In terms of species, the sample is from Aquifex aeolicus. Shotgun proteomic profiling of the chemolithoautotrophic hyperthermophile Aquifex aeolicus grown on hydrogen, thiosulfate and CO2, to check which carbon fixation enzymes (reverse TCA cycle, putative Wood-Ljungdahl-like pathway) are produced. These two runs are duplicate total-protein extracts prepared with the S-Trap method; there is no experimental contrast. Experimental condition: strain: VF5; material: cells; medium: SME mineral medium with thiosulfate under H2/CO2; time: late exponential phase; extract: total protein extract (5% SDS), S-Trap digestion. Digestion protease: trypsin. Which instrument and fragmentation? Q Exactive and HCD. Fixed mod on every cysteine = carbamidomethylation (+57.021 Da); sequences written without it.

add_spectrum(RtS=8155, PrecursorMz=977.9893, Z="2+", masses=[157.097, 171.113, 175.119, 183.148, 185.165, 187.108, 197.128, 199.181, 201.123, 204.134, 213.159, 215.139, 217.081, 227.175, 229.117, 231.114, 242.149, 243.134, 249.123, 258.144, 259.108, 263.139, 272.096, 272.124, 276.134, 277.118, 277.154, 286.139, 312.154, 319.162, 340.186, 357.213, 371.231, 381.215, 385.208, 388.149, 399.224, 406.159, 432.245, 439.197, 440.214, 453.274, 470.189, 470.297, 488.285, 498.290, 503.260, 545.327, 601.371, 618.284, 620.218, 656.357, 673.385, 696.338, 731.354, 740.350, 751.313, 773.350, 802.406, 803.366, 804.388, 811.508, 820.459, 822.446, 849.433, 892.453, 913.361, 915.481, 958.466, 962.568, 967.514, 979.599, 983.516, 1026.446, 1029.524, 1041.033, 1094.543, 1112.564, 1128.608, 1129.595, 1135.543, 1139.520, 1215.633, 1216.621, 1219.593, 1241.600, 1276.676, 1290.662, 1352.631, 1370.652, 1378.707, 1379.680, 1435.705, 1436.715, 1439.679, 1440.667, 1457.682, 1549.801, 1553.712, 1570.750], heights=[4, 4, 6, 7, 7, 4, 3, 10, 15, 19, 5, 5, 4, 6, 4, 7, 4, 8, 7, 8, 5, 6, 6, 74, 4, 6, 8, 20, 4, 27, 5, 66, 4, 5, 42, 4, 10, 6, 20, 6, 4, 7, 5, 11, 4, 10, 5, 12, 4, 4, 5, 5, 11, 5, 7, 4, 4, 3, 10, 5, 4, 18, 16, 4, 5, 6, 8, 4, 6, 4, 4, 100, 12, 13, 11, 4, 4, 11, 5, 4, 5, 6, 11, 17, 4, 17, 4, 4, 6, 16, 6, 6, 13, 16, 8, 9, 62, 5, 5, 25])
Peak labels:
- 157.10: b2
- 187.11: y2-NH3
- 204.13: y2
- 272.12: b3
- 286.14: int. GDI
- 319.16: y3
- 357.21: a4
- 385.21: b4
- 399.22: int. GDII
- 432.25: y4
- 439.20: int. YFQ
- 470.30: a5
- 498.29: b5
- 545.33: y5
- 656.36: y6-NH3
- 673.39: y6
- 820.46: y7
- 983.52: y8
- 1094.54: y9-H2O
- 1112.56: y9
- 1241.60: y10
- 1352.63: y11-H2O
- 1370.65: y11
- 1439.68: y12-H2O
- 1440.67: y12-NH3
- 1457.68: y12
- 1553.71: y13-NH3
- 1570.75: y13
Possible identities:
1. VGDIISEEEYFQIIDGK - 99%
Chemical formula: C88H135N19O31; Monoisotopic mass: 1953.9571 Da; Explained intensity: 49%; Backbone bonds with an ion: 14 of 16; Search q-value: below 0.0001; Protein match: Octoprenyl-diphosphate synthase (ispB, O67044); Stretches of unproven order: V1-G2, G16-K17